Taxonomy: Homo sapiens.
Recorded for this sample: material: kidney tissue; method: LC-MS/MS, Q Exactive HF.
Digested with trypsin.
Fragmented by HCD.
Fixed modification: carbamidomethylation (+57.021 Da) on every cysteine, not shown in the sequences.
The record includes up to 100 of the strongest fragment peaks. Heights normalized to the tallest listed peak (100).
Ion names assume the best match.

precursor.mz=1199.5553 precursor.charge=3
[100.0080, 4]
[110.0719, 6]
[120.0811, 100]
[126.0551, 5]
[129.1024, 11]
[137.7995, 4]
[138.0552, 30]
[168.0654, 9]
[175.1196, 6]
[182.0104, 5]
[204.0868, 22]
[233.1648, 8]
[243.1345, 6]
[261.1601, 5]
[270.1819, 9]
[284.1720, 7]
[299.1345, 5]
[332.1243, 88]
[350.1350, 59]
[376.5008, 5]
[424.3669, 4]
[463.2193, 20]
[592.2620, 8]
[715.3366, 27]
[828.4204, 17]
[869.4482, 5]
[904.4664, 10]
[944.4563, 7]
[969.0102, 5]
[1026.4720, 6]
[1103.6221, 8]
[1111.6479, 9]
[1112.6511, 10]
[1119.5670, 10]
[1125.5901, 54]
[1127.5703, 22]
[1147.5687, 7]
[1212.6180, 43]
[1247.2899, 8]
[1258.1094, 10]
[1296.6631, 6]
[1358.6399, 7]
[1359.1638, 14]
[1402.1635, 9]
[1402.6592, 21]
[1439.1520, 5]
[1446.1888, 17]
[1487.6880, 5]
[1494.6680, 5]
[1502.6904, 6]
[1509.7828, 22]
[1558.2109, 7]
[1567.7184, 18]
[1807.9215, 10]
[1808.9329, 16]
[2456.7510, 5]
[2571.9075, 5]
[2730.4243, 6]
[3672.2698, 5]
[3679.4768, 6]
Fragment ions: 120.0811 is imm. F | 332.1243 is b3-H2O | 350.1350 is b3 | 1125.5901 is y10 | 1212.6180 is y11 | 715.3366 is y6 | 1509.7828 is y14 | 1127.5703 is y22^2 | 1402.6592 is y27^2 isotope | 463.2193 is b4 | 828.4204 is y7 | 1808.9329 is y17 isotope | 129.1024 is y1-H2O | 1258.1094 is y24^2 | 904.4664 is y17^2 | 1807.9215 is y17 | 1402.1635 is y27^2 | 233.1648 is int(FI-CO) | 592.2620 is b5 | 1358.6399 is y26^2 | 1558.2109 is y30-H2O^2 | 284.1720 is y2 | 243.1345 is int(IE) | 1502.6904 is y29^2 | 110.0719 is imm. H | 299.1345 is int(PNS) | 261.1601 is int(FI)
Sequence: DSFIENSSSNCTSGSSKPNSPSISPSILSNTEHK at M+1 85%
Formula: C147H235N43O60S
Calculated mass: 3594.6380 Da
Intensity explained: 69%
Cleavages seen: 14 of 33
Protein: Ataxin-2 (ATXN2, Q99700)
Residues: 842-875
Residues the ladder does not order: D1-F3, N6-S7, S9-N10, C11-T12, S13-K17, P18-S20, P21-I23, P25-I27, S29-E32, H33-K34